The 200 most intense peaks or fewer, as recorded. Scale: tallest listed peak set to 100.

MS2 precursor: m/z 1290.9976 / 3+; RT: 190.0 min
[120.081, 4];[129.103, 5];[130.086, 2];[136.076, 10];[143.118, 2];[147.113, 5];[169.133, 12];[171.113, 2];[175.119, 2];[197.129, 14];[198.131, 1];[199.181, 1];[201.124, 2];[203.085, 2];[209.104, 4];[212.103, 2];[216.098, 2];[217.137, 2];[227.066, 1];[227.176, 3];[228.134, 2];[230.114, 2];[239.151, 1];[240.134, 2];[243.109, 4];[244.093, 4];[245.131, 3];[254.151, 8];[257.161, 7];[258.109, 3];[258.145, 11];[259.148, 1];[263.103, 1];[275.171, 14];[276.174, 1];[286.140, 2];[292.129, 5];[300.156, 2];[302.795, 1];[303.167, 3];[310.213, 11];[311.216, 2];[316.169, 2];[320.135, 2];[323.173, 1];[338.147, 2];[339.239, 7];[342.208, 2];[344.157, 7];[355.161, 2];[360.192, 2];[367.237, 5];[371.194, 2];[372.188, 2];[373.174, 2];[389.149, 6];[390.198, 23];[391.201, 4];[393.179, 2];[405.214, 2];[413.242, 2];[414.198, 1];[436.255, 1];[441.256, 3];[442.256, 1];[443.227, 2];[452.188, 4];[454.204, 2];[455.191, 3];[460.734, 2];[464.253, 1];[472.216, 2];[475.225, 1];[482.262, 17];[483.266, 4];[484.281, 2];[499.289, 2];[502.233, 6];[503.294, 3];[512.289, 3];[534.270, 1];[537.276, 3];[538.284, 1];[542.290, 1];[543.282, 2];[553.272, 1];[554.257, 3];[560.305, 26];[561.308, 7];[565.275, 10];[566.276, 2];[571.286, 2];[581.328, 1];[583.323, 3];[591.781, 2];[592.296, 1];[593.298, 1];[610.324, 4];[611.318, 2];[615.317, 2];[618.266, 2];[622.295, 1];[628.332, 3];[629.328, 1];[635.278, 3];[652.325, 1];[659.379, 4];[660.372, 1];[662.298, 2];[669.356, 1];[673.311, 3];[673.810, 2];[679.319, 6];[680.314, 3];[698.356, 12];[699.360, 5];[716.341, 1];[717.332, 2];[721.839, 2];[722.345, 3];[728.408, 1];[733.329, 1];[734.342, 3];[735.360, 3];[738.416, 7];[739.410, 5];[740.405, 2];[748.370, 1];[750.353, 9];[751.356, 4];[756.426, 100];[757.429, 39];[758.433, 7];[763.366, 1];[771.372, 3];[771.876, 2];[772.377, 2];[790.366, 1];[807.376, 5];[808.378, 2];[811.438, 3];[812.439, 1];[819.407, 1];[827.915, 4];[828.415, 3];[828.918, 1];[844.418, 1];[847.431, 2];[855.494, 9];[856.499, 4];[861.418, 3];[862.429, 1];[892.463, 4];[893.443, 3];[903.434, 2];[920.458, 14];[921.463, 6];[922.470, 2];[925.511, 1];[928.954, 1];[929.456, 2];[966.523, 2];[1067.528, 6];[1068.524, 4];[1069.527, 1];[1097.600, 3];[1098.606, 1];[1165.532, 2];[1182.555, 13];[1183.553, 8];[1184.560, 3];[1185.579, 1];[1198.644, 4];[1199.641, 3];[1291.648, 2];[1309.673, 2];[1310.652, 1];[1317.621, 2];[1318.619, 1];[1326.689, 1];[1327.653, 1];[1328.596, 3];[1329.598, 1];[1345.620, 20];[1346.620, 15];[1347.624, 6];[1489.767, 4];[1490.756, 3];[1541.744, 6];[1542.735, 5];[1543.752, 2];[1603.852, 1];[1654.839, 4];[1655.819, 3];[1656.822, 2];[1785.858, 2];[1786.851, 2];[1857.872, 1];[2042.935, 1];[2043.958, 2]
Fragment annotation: 120.081 imm F, 129.103 y1-H2O, 130.086 y1-NH3, 136.076 imm Y, 143.118 int. GL-CO, 147.113 y1, 169.133 int. PV-CO, 171.113 int. GL, 197.129 int. PV, 198.131 int. PV M+1, 199.181 int. IL-CO, 203.085 int. MA, 209.104 b2, 212.103 int. QT-H2O, 216.098 int. TN, 217.137 int. LM-CO, 227.176 int. IL, 228.134 int. NI, 230.114 int. QT, 243.109 int. NQ, 244.093 int. EN, 245.131 int. LM, 254.151 int. PVG, 257.161 y2-H2O, 258.109 int. AAD, 258.145 y2-NH3, 259.148 y2-NH3 M+1, 263.103 int. FD, 275.171 y2, 276.174 y2 M+1, 286.140 int. GID, 292.129 int. YQ, 300.156 int. ADI, 310.213 int. PVL, 311.216 int. PVL M+1, 316.169 int. LMA, 320.135 b3-H2O, 338.147 b3, 344.157 int. QTN, 360.192 int. YPV, 367.237 int. PVGI, 371.194 int. AADI, 372.188 y3-H2O, 373.174 y3-NH3, 389.149 int. MAAD, 390.198 y3, 391.201 y3 M+1, 393.179 int. YQT, 405.214 int. LYQ, 413.242 int. ADIL, 414.198 int. GIDQ, 441.256 int. PVLM, 442.256 int. PVLM M+1, 443.227 int. TNQV, 452.188 b4, 460.734 b9^2, 472.216 int. QTNQ, 482.262 int. PVGID, 483.266 int. PVGID M+1, 512.289 int. PVLMA, 534.270 b10^2, 537.276 a5, 538.284 a5 M+1, 542.290 y5-H2O, 543.282 y5-NH3, 560.305 y5, 561.308 y5 M+1, 565.275 b5, 566.276 b5 M+1, 591.781 b11^2, 610.324 int. PVGIDQ, 659.379 y6, 673.311 b12^2, 673.810 b12^2 M+1, 679.319 b6, 721.839 b13^2, 722.345 b13^2 M+1, 733.329 b7-NH3, 738.416 y7-H2O, 750.353 b7, 751.356 b7 M+1, 756.426 y7, 757.429 y7 M+1, 758.433 y7 M+2, 771.372 b14^2, 771.876 b14^2 M+1, 772.377 b14^2 M+2, 807.376 b8, 808.378 b8 M+1, 819.407 b15-NH3^2, 827.915 b15^2, 828.415 b15^2 M+1, 828.918 b15^2 M+2, 855.494 y8, 856.499 y8 M+1, 892.463 a9, 893.443 b16^2, 903.434 b9-NH3, 920.458 b9, 921.463 b9 M+1, 922.470 b9 M+2, 928.954 b17^2, 929.456 b17^2 M+1, 966.523 y9-NH3, 1067.528 b10, 1068.524 b10 M+1, 1069.527 b10 M+2, 1097.600 y10, 1098.606 y10 M+1, 1165.532 b11-NH3, 1182.555 b11, 1183.553 b11 M+1, 1184.560 b11 M+2, 1198.644 y11, 1199.641 y11 M+1, 1309.673 y12-NH3, 1317.621 a12, 1318.619 a12 M+1, 1328.596 b12-NH3, 1329.598 b12-NH3 M+1, 1345.620 b12, 1346.620 b12 M+1, 1347.624 b12 M+2, 1489.767 y13, 1541.744 b14, 1542.735 b14 M+1, 1654.839 b15, 1785.858 b16, 1786.851 b16 M+1
Putative IDs:
#1 HAENINAGLFDYPVLMAADILLYQTNQVPVGIDQK [near certain, 99%]
Mods: none | Elemental formula: C175H272N44O53S | Calculated mass: 3869.9662 Da | Mass error: +1.2 ppm | Intensity explained: 82% | Residues the ladder does not order: H1-A2, A18-L22, Y23-Q24, N26-Q27, G31-I32

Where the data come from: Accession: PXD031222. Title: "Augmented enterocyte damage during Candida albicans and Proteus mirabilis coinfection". Species listed for the study: Candida albicans and Proteus mirabilis HI4320. Experimental condition: strain: HI4320; medium: KBM cell culture medium; treatment: none (unconditioned medium); time: 5 h. Digested with trypsin. Analysis was carried out on Q Exactive HF.